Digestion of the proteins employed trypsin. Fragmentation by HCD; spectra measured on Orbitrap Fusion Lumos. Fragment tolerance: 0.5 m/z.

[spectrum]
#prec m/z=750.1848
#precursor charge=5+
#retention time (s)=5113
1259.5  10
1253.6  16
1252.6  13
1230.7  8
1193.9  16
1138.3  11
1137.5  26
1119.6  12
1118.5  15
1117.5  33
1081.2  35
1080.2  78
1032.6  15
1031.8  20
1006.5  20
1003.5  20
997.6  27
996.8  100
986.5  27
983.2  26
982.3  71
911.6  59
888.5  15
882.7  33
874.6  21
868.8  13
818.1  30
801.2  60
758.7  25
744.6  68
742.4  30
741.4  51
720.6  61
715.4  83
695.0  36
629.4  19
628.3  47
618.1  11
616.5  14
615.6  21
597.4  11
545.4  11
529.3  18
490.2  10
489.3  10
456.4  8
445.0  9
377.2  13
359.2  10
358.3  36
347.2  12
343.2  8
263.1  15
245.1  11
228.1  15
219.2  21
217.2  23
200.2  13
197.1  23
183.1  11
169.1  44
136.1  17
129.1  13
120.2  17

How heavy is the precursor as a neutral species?
3745.888 Da, from (m/z − 1.00728) × 5.

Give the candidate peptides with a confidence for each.
NREEVIFDNLMLNPVSQLSHAIRENTEHLAEK
Confidence: 0.99

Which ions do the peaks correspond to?
120.2 imm. F, 129.1 y1-H2O, 136.1 b2 2+, 347.2 y3, 445.0 b7 2+, 529.3 b4, 597.4 y5, 628.3 b5, 629.4 b5 isotope, 720.6 y19 3+, 741.4 b6, 742.4 b6 isotope, 758.7 y20 3+, 818.1 y14 2+, 874.6 y15 2+, 888.5 b7, 982.3 y17 2+, 986.5 b8-NH3, 1003.5 b8, 1031.8 y18 2+, 1080.2 y19 2+, 1117.5 b9, 1118.5 b9 isotope, 1137.5 y20 2+, 1193.9 y21 2+, 1230.7 b10, 1259.5 y22 2+

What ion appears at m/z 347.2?
You are looking at y3 at m/z 347.2, which corresponds to the last 3 residues (AEK), charge 1+.

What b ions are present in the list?
b2, b4, b5, b6, b7, b8, b9 and b10.

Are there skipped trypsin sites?
The enzyme failed to cut after R2 and R23, giving a count of 2.